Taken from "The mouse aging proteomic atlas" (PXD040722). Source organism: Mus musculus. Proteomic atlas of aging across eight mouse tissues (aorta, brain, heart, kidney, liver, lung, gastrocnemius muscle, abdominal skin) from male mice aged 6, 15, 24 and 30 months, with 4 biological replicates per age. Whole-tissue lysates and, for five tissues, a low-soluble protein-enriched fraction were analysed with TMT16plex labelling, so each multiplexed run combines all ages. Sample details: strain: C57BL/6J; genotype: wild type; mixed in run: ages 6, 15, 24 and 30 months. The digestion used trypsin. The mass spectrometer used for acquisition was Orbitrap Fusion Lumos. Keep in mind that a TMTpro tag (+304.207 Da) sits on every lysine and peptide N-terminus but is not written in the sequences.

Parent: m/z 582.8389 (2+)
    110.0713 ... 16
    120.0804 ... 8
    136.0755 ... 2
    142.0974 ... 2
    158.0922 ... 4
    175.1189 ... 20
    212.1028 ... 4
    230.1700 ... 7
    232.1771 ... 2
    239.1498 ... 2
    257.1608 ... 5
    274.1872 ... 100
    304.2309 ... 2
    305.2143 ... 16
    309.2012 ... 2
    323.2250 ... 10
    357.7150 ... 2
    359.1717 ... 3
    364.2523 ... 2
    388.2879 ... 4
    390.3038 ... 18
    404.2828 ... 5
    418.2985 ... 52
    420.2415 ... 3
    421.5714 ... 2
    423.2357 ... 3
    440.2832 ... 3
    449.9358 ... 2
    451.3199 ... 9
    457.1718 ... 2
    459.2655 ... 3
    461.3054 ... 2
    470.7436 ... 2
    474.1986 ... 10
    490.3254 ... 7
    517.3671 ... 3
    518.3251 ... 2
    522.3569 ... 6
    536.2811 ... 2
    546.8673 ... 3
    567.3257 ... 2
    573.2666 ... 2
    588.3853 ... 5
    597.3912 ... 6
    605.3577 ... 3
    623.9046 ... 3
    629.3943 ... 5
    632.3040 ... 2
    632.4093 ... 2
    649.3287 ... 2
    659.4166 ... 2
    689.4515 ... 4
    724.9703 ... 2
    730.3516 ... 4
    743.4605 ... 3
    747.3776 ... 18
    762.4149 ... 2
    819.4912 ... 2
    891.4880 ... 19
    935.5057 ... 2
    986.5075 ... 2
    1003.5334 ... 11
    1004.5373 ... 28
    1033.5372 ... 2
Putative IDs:
1. IPNFDVR (0.70)
Neutral mass: 1163.663 Da
Fragment annotation:
y1: 175.1189
y2: 274.1872
y4: 536.2811
y6: 747.3776
b1: 418.2985
b3: 629.3943
b5: 891.4880
y1-NH3: 158.0922
y2-NH3: 257.1608
y6-NH3: 730.3516
a1: 390.3038
internal PN: 212.1028
internal PNF: 359.1717
internal PNFD: 474.1986
internal PNFDV: 573.2666
Imm-F: 120.0804
cleaved tag: 305.2143